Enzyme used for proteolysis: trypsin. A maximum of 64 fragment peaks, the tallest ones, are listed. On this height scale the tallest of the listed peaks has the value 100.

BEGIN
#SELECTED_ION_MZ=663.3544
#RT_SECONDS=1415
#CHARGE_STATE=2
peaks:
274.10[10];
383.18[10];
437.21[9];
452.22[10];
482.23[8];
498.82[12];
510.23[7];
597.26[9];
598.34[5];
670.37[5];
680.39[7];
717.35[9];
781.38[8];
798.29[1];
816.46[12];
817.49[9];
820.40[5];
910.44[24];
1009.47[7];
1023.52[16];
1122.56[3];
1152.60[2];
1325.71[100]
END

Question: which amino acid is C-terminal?
Lysine (K)

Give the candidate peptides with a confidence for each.
SGEVHSLAELVGK
Confidence in the match: 0.99

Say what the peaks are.
y(8) 816.46
b(3) 274.10
b(5) 510.23
b(6) 597.26
b(8) 781.38
b(9) 910.44
b(10) 1023.52
b(11) 1122.56
y(6)-H2O 598.34
a(5) 482.23

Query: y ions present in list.
y8.

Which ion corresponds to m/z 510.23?
The peak at m/z 510.23 belongs to b(5), i.e. the first 5 residues (SGEVH), charge 1+.

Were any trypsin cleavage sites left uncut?
There are none.